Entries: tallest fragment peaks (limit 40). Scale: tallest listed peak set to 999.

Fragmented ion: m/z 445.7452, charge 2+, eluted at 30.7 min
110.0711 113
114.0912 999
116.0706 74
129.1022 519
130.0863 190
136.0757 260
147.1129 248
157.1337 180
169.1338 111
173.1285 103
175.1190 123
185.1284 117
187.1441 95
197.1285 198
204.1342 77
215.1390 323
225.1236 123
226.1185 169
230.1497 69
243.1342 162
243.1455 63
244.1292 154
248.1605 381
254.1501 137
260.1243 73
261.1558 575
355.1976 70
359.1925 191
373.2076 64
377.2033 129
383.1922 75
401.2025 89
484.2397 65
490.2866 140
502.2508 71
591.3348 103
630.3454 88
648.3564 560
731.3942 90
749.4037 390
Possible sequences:
1. (ac)-VTGTLETK	secure, 99%
Modifications: acetylation on the N-terminus
Elemental formula: C38H67N9O15
Monoisotopic mass: 889.4757 Da
Mass error: +0.2 ppm
Bonds covered: 7 of 7
Peak labels:
ion	m/z
a_1	114.09
y_1-H2O	129.10
y_1-NH3	130.09
y_1	147.11
a_2	215.14
b_2-H2O	225.12
y_2-H2O	230.15
b_2	243.13
y_2	248.16
internal TGT	260.12
y_3-H2O	359.19
a_4	373.21
y_3	377.20
b_4-H2O	383.19
b_4	401.20
y_4	490.29
y_5	591.33
y_6-H2O	630.35
y_6	648.36
y_7-H2O	731.39
y_7	749.40

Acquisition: Sample source (organism): Homo sapiens. The sample: clinical group: histologically normal; time: adult; material: heart; extract: SDS-PAGE gel protein fractionation; method: gel fractionation, LTQ Orbitrap Elite; fraction: 15. Enzyme: trypsin. Acquired with HCD fragmentation.